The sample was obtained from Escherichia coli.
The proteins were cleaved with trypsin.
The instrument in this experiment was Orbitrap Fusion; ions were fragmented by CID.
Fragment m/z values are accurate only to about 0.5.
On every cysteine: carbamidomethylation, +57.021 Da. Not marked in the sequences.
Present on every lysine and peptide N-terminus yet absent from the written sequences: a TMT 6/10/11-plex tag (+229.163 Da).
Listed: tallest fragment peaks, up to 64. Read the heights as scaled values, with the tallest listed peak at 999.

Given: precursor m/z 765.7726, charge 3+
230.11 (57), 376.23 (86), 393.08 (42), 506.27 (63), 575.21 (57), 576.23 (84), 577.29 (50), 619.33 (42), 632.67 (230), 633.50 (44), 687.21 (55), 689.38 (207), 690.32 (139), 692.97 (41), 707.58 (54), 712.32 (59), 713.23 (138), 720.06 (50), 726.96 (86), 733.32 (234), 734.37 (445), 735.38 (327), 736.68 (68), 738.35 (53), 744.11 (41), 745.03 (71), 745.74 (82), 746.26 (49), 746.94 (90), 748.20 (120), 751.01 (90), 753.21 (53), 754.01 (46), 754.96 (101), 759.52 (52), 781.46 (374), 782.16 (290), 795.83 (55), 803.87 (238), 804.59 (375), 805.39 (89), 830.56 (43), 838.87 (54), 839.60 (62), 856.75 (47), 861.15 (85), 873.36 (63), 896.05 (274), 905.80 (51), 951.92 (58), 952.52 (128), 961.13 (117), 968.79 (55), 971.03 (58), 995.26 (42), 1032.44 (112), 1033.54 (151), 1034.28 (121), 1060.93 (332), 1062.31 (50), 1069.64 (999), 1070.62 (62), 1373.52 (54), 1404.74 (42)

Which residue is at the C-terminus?
K, lysine.

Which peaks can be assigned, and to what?
734.37	b4
781.46	y10²⁺
896.05	b12²⁺
803.87	b10²⁺
632.67	b7²⁺
689.38	y4
952.52	y13²⁺
1032.44	y7
376.23	y1
576.23	y3
506.27	b2
838.87	y11²⁺
393.08	b1
619.33	b3

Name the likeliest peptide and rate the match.
YILDGKDNNDIAEK
Match confidence: secure

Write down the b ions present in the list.
b1, b2, b3, b4, b7, b10 and b12.